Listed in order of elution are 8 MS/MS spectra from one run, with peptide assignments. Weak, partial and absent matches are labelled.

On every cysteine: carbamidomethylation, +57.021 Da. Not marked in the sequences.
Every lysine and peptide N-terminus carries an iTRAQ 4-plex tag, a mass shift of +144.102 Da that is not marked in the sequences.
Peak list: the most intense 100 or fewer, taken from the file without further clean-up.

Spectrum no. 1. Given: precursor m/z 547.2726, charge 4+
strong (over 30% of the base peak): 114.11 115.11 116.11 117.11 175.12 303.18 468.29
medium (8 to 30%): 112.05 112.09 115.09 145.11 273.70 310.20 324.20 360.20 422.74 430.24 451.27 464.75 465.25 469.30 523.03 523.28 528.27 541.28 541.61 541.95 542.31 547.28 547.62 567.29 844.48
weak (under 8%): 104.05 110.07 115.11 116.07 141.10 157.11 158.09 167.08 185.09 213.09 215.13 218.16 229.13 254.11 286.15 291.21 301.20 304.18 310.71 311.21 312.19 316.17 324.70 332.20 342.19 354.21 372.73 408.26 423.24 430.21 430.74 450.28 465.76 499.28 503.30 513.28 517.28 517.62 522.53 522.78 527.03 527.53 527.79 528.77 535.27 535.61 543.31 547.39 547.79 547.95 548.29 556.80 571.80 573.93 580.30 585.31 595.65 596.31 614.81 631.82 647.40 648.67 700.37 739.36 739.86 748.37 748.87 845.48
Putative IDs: {"TKEPDS[+79.9663]PSMPGKDQR selected as M+1": "99%"}
Fragment annotation: imm M 104.05, imm R-NH3 112.09, tag reporter 114.11, tag reporter 115.11, tag reporter 115.11, tag reporter 116.11, tag reporter 117.11, cleaved tag 145.11, y1-H2O 157.11, y1-NH3 158.09, y1 175.12, a1 218.16, y2-NH3 286.15, y2 303.18, y2 iso1 304.18, b3(2+) 324.20, b3(2+) iso1 324.70, b4(2+) 372.73, y6(2+) 422.74, y6(2+) iso1 423.24, b5(2+) 430.24, b5(2+) iso1 430.74, b6-H3PO4(2+) 464.75, b6-H3PO4(2+) iso1 465.25, b6-H3PO4(2+) iso2 465.76, b7-H3PO4(2+) 513.28, parent-H3PO4(4+) 522.53, parent-H3PO4(4+) iso1 522.78, parent-H3PO4(4+) iso2 523.03, parent-H3PO4(4+) iso3 523.28, PGKD internal 542.31, PGKD internal iso1 543.31, b8-H3PO4(2+) 556.80, y9(2+) 580.30, y10-H3PO4(2+) 614.81, b3 647.40, y6 844.48, y6 iso1 845.48

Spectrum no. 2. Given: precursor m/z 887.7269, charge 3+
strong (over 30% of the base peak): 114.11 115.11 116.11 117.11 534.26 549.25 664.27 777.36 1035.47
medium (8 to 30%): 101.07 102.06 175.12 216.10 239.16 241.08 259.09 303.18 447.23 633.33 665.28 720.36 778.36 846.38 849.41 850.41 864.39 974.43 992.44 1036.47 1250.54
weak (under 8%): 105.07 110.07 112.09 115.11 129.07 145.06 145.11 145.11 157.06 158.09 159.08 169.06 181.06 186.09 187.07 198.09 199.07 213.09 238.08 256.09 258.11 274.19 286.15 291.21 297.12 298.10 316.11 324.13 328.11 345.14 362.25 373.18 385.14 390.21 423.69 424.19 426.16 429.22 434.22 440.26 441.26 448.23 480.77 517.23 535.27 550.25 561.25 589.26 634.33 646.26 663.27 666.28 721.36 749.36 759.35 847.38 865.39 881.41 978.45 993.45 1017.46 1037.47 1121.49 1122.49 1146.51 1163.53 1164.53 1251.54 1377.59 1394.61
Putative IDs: {"GTM[+15.9949]DDISQEEGSSQGEESVSGSQR selected as M+1": "95%"}
Fragment annotation: imm Q 101.07, imm E 102.06, imm R-NH3 112.09, tag reporter 114.11, tag reporter 115.11, tag reporter 115.11, tag reporter 116.11, tag reporter 117.11, cleaved tag 145.11, y1-NH3 158.09, y1 175.12, y2-NH3 286.15, EEG-H2O internal 298.10, b2 303.18, EEG internal 316.11, SQE internal 345.14, y3-NH3 373.18, y3 390.21, y4-H2O 429.22, y4 447.23, y4 iso1 448.23, y5-NH3 517.23, y5 534.26, y5 iso1 535.27, y6 633.33, y7 720.36, y7 iso1 721.36, y8 849.41, y8 iso1 850.41, y9 978.45, y10-H2O 1017.46, y10 1035.47, y10 iso1 1036.47, y10 iso2 1037.47, y11-NH3 1146.51, y11 1163.53, y11 iso1 1164.53, y14-NH3 1377.59, y14 1394.61

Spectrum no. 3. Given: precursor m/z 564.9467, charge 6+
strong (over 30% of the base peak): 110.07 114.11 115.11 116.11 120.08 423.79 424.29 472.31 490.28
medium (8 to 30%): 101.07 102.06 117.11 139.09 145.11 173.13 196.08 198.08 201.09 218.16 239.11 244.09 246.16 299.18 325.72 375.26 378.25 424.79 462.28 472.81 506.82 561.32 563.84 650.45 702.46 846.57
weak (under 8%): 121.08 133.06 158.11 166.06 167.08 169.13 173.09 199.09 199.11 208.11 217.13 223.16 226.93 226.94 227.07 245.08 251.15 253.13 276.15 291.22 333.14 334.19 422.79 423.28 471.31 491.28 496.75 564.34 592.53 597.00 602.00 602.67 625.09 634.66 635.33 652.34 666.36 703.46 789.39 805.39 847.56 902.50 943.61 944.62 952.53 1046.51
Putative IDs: {"TPFAEDQLHTVPERS[+79.9663]PENS[+79.9663]PPVKSK selected as M+2": "65%", "TPFAEDQLHT[+79.9663]VPERSPENS[+79.9663]PPVKSK selected as M+2": "25%"}
Same sequence; the site is what is uncertain.
Fragment annotation (top candidate): imm Q 101.07, imm E 102.06, imm H 110.07, tag reporter 114.11, tag reporter 115.11, tag reporter 116.11, tag reporter 117.11, imm F 120.08, imm F iso1 121.08, cleaved tag 145.11, AE-CO internal 173.09, AE internal 201.09, a1 218.16, LH-CO internal 223.16, ED-H2O internal 227.07, HT internal 239.11, DQ internal 244.09, ED internal 245.08, b1 246.16, LH internal 251.15, y1 291.22, y3(2+) 325.72, y4(2+) 375.26, y2 378.25, y5(2+) 423.79, y5(2+) iso1 424.29, y5(2+) iso2 424.79, a3 462.28, y6(2+) 472.31, y6(2+) iso1 472.81, b3 490.28, b3 iso1 491.28, y7-H3PO4(2+) 506.82, b4 561.32, y3 650.45, b6 805.39, y5 846.57, y5 iso1 847.56, y6 943.61, y6 iso1 944.62, b8 1046.51

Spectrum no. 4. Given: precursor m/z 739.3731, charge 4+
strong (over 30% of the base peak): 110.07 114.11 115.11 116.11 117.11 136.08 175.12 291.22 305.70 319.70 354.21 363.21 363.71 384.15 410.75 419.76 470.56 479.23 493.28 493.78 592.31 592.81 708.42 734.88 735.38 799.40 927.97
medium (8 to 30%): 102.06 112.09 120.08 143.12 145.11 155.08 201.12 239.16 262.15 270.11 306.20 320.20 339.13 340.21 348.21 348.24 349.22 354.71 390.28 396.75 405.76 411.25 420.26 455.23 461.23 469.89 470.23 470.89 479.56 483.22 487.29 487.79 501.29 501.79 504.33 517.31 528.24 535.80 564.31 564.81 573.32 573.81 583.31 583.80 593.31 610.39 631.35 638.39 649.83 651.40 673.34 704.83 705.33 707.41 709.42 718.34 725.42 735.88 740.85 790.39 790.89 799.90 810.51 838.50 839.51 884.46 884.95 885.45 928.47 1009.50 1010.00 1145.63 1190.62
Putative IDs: {"RISHSLYSGIEGLDES[+79.9663]PTRNAALSR selected as M+1": "95%"}
Fragment annotation: imm E 102.06, imm H 110.07, imm R-NH3 112.09, tag reporter 114.11, tag reporter 115.11, tag reporter 116.11, tag reporter 117.11, imm Y 136.08, cleaved tag 145.11, y1 175.12, IS internal 201.12, y2 262.15, b4(2+) 319.70, b4(2+) iso1 320.20, b5-H2O(2+) 354.21, b5-H2O(2+) iso1 354.71, b5(2+) 363.21, b5(2+) iso1 363.71, b6-H2O(2+) 410.75, b6-H2O(2+) iso1 411.25, b6(2+) 419.76, b6(2+) iso1 420.26, y9(2+) 493.28, y9(2+) iso1 493.78, b7(2+) 501.29, b7(2+) iso1 501.79, y5 517.31, b8-H2O(2+) 535.80, b9-H2O(2+) 564.31, b9-H2O(2+) iso1 564.81, b9(2+) 573.32, b9(2+) iso1 573.81, y11-H3PO4(2+) 592.31, y11-H3PO4(2+) iso1 592.81, y11-H3PO4(2+) iso2 593.31, a4 610.39, y6 631.35, b4 638.39, y12-H3PO4(2+) 649.83, b5-H2O 707.41, b5-H2O iso1 708.42, b5-H2O iso2 709.42, b5 725.42, y15-H3PO4(2+) 799.40, y15-H3PO4(2+) iso1 799.90, a6 810.51, b6 838.50, b6 iso1 839.51, y17-H3PO4(2+) 884.46, y17-H3PO4(2+) iso1 884.95, y17-H3PO4(2+) iso2 885.45, y18-H3PO4(2+) 927.97, y18-H3PO4(2+) iso1 928.47, y19-H3PO4(2+) 1009.50, y19-H3PO4(2+) iso1 1010.00, b9 1145.63

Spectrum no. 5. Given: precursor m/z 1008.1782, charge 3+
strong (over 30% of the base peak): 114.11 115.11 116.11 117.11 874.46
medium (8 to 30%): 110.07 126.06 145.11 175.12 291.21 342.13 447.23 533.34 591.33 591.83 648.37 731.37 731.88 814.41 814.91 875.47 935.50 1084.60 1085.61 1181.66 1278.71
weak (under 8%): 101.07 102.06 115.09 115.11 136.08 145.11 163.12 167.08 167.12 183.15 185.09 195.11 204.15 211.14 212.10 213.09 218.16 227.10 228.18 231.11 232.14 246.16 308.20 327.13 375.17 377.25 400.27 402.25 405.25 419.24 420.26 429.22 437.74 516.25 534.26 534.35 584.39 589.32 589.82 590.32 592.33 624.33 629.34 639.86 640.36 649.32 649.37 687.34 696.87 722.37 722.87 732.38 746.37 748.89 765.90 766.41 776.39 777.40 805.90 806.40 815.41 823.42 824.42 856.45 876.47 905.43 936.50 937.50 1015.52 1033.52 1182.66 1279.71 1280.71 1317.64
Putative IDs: {"SSQSLEEKSQS[+79.9663]PSPPPLPEDLEK selected as M+1": "90%", "SSQSLEEKS[+79.9663]QSPSPPPLPEDLEK selected as M+1": "10%"}
Same sequence; the site is what is uncertain.
Fragment annotation (top candidate): imm Q 101.07, imm E 102.06, tag reporter 114.11, tag reporter 115.11, tag reporter 115.11, tag reporter 116.11, tag reporter 117.11, cleaved tag 145.11, PS-H2O internal 167.08, PP-CO internal 167.12, PL-CO internal 183.15, PS internal 185.09, PP internal 195.11, a1 204.15, PL internal 211.14, PE internal 227.10, b1 232.14, y1 291.21, PPL internal 308.20, PED internal 342.13, y2-H2O 402.25, PPPL internal 405.25, a3 419.24, y2 420.26, b3-H2O 429.22, y6(2+) 437.74, b3 447.23, b4-H2O 516.25, y3 533.34, b4 534.26, y3 iso1 534.35, b8(2+) 589.32, b8(2+) iso1 589.82, b8(2+) iso2 590.32, y9(2+) 591.33, y9(2+) iso1 591.83, y9(2+) iso2 592.33, b5-H2O 629.34, y10(2+) 639.86, y10(2+) iso1 640.36, y4 648.37, PPLPED internal 649.32, y4 iso1 649.37, b10(2+) 696.87, b11-H3PO4(2+) 731.37, b11-H3PO4(2+) iso1 731.88, b11-H3PO4(2+) iso2 732.38, y13-H3PO4(2+) 766.41, b6 776.39, b13-H3PO4(2+) 823.42, y6-H2O 856.45, y6 874.46, y6 iso1 875.47, y6 iso2 876.47, b7 905.43, y8 1084.60, y8 iso1 1085.61, y9 1181.66, y9 iso1 1182.66, y10 1278.71, y10 iso1 1279.71, y10 iso2 1280.71

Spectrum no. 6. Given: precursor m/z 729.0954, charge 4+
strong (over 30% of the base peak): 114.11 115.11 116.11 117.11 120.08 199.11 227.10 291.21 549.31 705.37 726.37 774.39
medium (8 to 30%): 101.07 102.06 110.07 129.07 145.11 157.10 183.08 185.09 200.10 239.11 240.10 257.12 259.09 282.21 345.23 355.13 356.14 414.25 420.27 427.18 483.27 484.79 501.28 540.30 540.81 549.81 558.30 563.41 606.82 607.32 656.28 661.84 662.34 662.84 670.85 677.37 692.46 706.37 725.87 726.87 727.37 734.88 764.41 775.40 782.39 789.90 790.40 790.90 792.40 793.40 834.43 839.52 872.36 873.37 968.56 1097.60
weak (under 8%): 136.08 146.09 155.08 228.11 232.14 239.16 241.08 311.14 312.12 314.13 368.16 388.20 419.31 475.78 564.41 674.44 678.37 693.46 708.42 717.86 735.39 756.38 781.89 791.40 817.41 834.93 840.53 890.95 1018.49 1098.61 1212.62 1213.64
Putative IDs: {"SLS[+79.9663]SGFSPEEAQQQDEEFEKK selected as M+1": "85%", "SLSS[+79.9663]GFSPEEAQQQDEEFEKK selected as M+1": "10%"}
Same sequence; the site is what is uncertain.
Fragment annotation (top candidate): imm Q 101.07, imm E 102.06, tag reporter 114.11, tag reporter 115.11, tag reporter 116.11, tag reporter 117.11, imm F 120.08, cleaved tag 145.11, SP-CO internal 157.10, SP internal 185.09, PE-CO internal 199.11, AQ internal 200.10, PE internal 227.10, PE internal iso1 228.11, b1 232.14, EE-H2O internal 241.08, QQ internal 257.12, EE internal 259.09, y2(2+) 282.21, y1 291.21, SPE internal 314.13, b2 345.23, PEE internal 356.14, b3-H3PO4 414.25, y4(2+) 420.27, PEEA internal 427.18, y5-H2O(2+) 475.78, y5(2+) 484.79, b4-H3PO4 501.28, y6-H2O(2+) 540.30, y6(2+) 549.31, y6(2+) iso1 549.81, b5-H3PO4 558.30, y2 563.41, y2 iso1 564.41, y7(2+) 606.82, y7(2+) iso1 607.32, b5 656.28, y8-H2O(2+) 661.84, y8-NH3(2+) 662.34, y8-NH3(2+) iso1 662.84, y8(2+) 670.85, y3-H2O 674.44, y3 692.46, y3 iso1 693.46, b6-H3PO4 705.37, b6-H3PO4 iso1 706.37, y9-H2O(2+) 725.87, y9-NH3(2+) 726.37, y9-NH3(2+) iso1 726.87, y9-NH3(2+) iso2 727.37, y9(2+) 734.88, y9(2+) iso1 735.39, y10-H2O(2+) 789.90, y10-NH3(2+) 790.40, y10-NH3(2+) iso1 790.90, y10-NH3(2+) iso2 791.40, b7-H3PO4 792.40, b7-H3PO4 iso1 793.40, y11(2+) 834.43, y11(2+) iso1 834.93, y4 839.52, y4 iso1 840.53, b7-H2O 872.36, b7-H2O iso1 873.37, y5 968.56, b9-H3PO4 1018.49, y6 1097.60, y6 iso1 1098.61, y7 1212.62

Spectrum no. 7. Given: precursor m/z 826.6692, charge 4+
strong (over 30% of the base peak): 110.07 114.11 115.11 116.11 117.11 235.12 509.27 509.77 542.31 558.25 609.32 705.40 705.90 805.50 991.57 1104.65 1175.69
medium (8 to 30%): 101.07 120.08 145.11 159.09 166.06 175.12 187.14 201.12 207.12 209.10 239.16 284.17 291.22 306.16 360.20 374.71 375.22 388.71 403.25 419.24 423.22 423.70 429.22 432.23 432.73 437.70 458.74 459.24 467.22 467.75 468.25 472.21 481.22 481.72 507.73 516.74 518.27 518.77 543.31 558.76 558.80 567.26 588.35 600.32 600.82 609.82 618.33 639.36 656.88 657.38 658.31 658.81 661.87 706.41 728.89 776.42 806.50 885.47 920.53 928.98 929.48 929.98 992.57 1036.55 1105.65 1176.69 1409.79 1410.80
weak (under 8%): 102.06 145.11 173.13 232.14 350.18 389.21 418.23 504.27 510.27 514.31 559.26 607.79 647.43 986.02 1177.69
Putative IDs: {"SQS[+79.9663]LPHSATVTLSGTSDPHALADSALSKR selected as M+1": "99%"}
Fragment annotation: imm Q 101.07, imm H 110.07, tag reporter 114.11, tag reporter 115.11, tag reporter 116.11, tag reporter 117.11, cleaved tag 145.11, TV-CO internal 173.13, y1 175.12, TV internal 201.12, PH-CO internal 207.12, HA internal 209.10, b1 232.14, PH internal 235.12, PHA internal 306.16, b2 360.20, b6-H3PO4(2+) 388.71, b6-H3PO4(2+) iso1 389.21, y6(2+) 403.25, PHAL internal 419.24, b3-H3PO4 429.22, b7-H3PO4(2+) 432.23, b7-H3PO4(2+) iso1 432.73, b6(2+) 437.70, b8-H3PO4(2+) 467.75, b8-H3PO4(2+) iso1 468.25, b7-H2O(2+) 472.21, b7(2+) 481.22, b7(2+) iso1 481.72, b8-H2O(2+) 507.73, b8(2+) 516.74, b9-H3PO4(2+) 518.27, b9-H3PO4(2+) iso1 518.77, b4-H3PO4 542.31, b4-H3PO4 iso1 543.31, b9-H2O(2+) 558.25, b9-H2O(2+) iso1 558.76, b9-H2O(2+) iso2 559.26, b9(2+) 567.26, y10(2+) 588.35, b10-H2O(2+) 607.79, b11-H3PO4(2+) 618.33, b5-H3PO4 639.36, y4 647.43, y11(2+) 656.88, y11(2+) iso1 657.38, b11-H2O(2+) 658.31, b11-H2O(2+) iso1 658.81, y12(2+) 705.40, y12(2+) iso1 705.90, y12(2+) iso2 706.41, b6-H3PO4 776.42, y6 805.50, y6 iso1 806.50, y16(2+) 885.47, y7 920.53, y17(2+) 928.98, y17(2+) iso1 929.48, y17(2+) iso2 929.98, y8 991.57, y8 iso1 992.57, y9 1104.65, y9 iso1 1105.65, y10 1175.69, y10 iso1 1176.69, y10 iso2 1177.69, y12 1409.79, y12 iso1 1410.80

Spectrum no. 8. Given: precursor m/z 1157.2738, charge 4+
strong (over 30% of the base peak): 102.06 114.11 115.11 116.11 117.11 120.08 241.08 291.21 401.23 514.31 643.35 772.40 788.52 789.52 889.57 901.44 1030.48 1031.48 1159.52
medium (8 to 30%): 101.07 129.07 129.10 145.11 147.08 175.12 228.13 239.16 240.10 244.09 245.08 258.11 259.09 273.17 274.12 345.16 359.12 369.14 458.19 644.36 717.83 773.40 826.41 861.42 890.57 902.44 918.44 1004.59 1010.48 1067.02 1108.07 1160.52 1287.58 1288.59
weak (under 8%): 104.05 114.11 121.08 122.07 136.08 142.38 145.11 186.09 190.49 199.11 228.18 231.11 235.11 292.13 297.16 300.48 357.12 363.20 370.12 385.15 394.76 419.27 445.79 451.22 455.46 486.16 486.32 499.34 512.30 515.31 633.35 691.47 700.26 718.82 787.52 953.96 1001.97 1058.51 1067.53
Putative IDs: {"QQLEEEEEQFSGVQMDENVLNANS[+79.9663]EEEMEDTPKQK selected as M+2": "90%", "QQLEEEEEQFS[+79.9663]GVQMDENVLNANSEEEMEDTPKQK selected as M+2": "5%"}
Same sequence; the site is what is uncertain.
Fragment annotation (top candidate): imm Q 101.07, imm E 102.06, imm M 104.05, tag reporter 114.11, tag reporter 114.11, tag reporter 115.11, tag reporter 116.11, tag reporter 117.11, imm F 120.08, imm F iso1 121.08, cleaved tag 145.11, NA internal 186.09, TP internal 199.11, VQ internal 228.13, FS internal 235.11, EQ-H2O internal 240.10, EE-H2O internal 241.08, EN internal 244.09, DE internal 245.08, EQ internal 258.11, EE internal 259.09, b1 273.17, FSG-H2O internal 274.12, y1 291.21, FSG internal 292.13, DEN internal 359.12, y4(2+) 394.76, b2 401.23, y2 419.27, DENV internal 458.19, a3 486.32, b3 514.31, b3 iso1 515.31, b4 643.35, b4 iso1 644.36, y3 691.47, b5 772.40, b5 iso1 773.40, y4 788.52, y4 iso1 789.52, y11(2+) 826.41, y5 889.57, y5 iso1 890.57, b6 901.44, b6 iso1 902.44, y6 1004.59, y15-H3PO4(2+) 1010.48, b7 1030.48, b7 iso1 1031.48, y16-H3PO4(2+) 1067.02, b8 1159.52, b8 iso1 1160.52, b9 1287.58, b9 iso1 1288.59

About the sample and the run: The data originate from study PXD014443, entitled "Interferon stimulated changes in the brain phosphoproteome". Origin (species): Mus musculus. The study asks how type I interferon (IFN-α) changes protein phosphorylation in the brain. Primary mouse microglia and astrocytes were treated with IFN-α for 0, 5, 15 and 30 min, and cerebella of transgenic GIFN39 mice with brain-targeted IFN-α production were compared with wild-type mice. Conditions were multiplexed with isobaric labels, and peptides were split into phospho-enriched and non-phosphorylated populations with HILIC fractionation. Proteins were cut into peptides with trypsin. MS used: Q Exactive.